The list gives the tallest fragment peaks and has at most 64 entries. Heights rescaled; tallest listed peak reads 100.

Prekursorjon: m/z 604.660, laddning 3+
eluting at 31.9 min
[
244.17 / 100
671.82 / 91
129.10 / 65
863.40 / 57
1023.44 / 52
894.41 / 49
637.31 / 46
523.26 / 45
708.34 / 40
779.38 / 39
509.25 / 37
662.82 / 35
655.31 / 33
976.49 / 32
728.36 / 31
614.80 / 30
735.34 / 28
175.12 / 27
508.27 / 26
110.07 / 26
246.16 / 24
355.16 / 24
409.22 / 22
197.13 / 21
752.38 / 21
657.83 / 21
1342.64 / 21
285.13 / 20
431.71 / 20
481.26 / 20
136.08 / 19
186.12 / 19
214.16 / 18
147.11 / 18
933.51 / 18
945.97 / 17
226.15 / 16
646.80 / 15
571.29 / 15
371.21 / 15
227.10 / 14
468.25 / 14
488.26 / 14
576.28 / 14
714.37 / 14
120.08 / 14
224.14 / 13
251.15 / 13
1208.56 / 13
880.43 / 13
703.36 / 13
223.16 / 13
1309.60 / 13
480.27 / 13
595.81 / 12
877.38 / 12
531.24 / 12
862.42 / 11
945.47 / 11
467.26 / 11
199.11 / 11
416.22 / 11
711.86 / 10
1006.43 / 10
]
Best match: HLLRETFEDSNLIPK - 0.95
Chemical formula: C81H130N22O25
Calculated monoisotopic mass: 1810.9577 Da
Matched intensity: 34%
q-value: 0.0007
From protein: Asparagine synthetase [glutamine-hydrolyzing] (ASNS, P08243)
Organism: Homo sapiens
Measured neutral mass: 1810.958 Da
Order not shown by the fragments: H1-L2, L3-D9
Identified fragments:
| m/z | ion |
|---|---|
| 110.07 | imm H |
| 120.08 | imm F |
| 129.10 | y1-H2O |
| 147.11 | y1 |
| 223.16 | a2 |
| 226.15 | y2-H2O |
| 244.17 | y2 |
| 251.15 | b2 |
| 523.26 | y9-NH3++ |
| 571.29 | b9++ |
| 614.80 | b10++ |
| 662.82 | b11-H2O++ |
| 671.82 | b11++ |
| 728.36 | b12++ |
| 1342.64 | b11 |

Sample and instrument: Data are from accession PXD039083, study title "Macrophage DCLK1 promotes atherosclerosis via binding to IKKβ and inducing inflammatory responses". Sample from Homo sapiens. Sample details: strain: HEK293T; material: cell lysate immunoprecipitate; genotype: Flag-DCLK1 overexpression; extract: co-immunoprecipitation. Digest: trypsin. How were the spectra acquired? On Q Exactive Plus, using HCD.